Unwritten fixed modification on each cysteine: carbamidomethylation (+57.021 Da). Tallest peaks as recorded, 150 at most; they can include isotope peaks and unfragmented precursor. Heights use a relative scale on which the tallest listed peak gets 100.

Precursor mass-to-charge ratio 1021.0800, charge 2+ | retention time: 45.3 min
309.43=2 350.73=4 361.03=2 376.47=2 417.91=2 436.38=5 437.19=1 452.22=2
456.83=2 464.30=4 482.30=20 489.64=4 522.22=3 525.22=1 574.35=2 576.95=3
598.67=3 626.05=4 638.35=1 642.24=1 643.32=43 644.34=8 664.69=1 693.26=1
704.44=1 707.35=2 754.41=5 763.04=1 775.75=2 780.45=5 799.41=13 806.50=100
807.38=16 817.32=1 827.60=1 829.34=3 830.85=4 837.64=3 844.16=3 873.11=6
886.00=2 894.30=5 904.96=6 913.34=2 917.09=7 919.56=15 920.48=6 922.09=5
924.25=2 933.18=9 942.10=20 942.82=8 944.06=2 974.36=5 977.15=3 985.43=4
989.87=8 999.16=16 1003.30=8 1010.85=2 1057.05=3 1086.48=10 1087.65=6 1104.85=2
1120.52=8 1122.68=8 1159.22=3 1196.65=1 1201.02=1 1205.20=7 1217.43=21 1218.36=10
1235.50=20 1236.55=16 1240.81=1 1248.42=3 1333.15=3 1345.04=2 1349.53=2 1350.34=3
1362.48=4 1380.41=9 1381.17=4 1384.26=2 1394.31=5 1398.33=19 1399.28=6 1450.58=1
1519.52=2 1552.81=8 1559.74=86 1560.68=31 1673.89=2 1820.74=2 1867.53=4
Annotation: 643.32 y6, 806.50 y7, 919.56 y8, 1349.53 y12, 1559.74 y14, 780.45 y14++, 942.10 y17++, 482.30 b5, 1122.68 b11, 1235.50 b12, 1552.81 b15, 933.18 y17-H2O++, 464.30 b5-H2O, 644.34 y6 13C, 807.38 y7 13C, 920.48 y8 13C, 1236.55 b12 13C, 1560.68 y14 13C
Matches:
* SAPLIPITETVIYPGISNR | probable, 90%
Modified residues: none
Molecular formula: C93H153N23O28
Calculated mass: 2040.1255 Da
Share of listed intensity explained: 57%
Neutral mass: 2040.145 Da
Stretches of unproven order: S1-A2, P3-I5, P6-I7, T8-V11, P14-G15, I16-R19

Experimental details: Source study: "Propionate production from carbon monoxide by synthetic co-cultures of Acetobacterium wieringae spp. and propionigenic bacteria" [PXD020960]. The study's record names Acetobacterium wieringae and Anaerotignum neopropionicum DSM 3847. Experimental condition: strain: Acetobacterium wieringae strain JM + Anaerotignum neopropionicum DSM 3847; material: cell pellet; treatment: carbon monoxide with 20 mM acetate; medium: basal medium with 1 mM formate, 0.1 g/L yeast extract, 20 mM acetate, CO/N2/CO2 (50:30:20) headspace; time: day 15; extract: SDS lysate, in-gel trypsin digest; fraction: gel slice 3. Proteins were digested with trypsin. Instrument and fragmentation method: LTQ Orbitrap, CID. Fragments were measured at unit resolution, so match them within 0.5 m/z.